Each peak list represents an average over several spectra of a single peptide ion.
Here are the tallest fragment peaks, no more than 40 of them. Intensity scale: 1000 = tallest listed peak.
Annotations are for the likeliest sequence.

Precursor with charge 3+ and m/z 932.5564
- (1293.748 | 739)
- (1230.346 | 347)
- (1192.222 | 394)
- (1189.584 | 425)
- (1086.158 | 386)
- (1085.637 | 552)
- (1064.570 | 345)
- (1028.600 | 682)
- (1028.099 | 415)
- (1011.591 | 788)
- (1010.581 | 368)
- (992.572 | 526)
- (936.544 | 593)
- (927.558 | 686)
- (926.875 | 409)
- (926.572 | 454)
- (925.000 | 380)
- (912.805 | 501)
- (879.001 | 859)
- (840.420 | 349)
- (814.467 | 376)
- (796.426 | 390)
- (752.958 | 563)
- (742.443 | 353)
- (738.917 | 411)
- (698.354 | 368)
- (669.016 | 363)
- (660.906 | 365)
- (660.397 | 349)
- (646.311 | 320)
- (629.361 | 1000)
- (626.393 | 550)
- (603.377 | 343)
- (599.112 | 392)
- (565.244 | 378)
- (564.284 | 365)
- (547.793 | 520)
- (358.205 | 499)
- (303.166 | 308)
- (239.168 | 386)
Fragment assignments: y5 (626.39) | y9 (1010.58) | y12^2 +PVI (660.40) | y14^2 +GK (752.96) | y16^2 +HN[Deamidated] (879.00) | b3 +PLF (358.21) | b6 +GTL (629.36) | b7 +I (742.44) | b9 +AL (926.57) | b14^2 (738.92) | b20^2 (1028.10) | b21^2 +D (1085.64) | y8-17 (936.54) | y9-18 (992.57) | y11-17^2 (603.38) | p-17^3 (926.88) | y12^2 isotope (660.91) | b20^2 isotope (1028.60)
Candidates, best first:
1. PLFGTLIALLHN[Deamidated]GKPVIGVIDQPILR 90%
Mods: deamidation on N12; Calculated mass: 2794.6473 Da; Backbone bonds with an ion: 10 of 25

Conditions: Organism of origin: Zea mays. The spectra were recorded with CID fragmentation.